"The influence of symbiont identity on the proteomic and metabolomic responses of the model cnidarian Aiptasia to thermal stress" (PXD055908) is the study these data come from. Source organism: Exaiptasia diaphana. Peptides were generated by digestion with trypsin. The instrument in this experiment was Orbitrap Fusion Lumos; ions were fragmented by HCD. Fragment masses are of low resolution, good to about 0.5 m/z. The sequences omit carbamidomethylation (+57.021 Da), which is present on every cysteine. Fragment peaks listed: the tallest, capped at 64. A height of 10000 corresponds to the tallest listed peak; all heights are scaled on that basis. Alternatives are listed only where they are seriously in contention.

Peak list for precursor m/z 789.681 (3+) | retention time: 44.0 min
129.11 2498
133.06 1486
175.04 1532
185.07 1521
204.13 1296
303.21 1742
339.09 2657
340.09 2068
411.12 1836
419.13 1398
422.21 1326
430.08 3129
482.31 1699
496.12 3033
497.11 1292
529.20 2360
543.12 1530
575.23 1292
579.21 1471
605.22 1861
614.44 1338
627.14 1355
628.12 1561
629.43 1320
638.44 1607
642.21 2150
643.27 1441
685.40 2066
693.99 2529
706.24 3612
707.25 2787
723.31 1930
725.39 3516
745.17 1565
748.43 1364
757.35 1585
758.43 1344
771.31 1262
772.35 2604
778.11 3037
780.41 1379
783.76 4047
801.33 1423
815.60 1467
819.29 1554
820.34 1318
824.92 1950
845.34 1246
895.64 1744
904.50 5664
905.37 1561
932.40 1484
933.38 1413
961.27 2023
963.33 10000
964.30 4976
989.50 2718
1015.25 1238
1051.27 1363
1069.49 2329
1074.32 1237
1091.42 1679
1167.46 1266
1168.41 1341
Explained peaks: y1 (175.04) | y2 (303.21) | y4 (579.21) | y8 (963.33) | y8(2+) (482.31) | y9 (1091.42) | y15(2+) (904.50) | y16(2+) (961.27) | y17(2+) (989.50) | y18(2+) (1069.49) | b4-NH3 (430.08) | p-H2O(3+) (783.76) | y8 M+1 (964.30)
Putative IDs:
#1 QTCGLCGTFNHQPGDDFEKR, probability 99%
PTMs: only the fixed ones
Cleavages seen: 9 of 19
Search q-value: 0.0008
Source protein: Uncharacterized protein (A0A913YQI2)
Protein positions: 1041-1060
Organism: Exaiptasia diaphana
Measured neutral mass: 2366.021 Da
Order not shown by the fragments: Q1-T2, C6-H11, P13-D16, F17-E18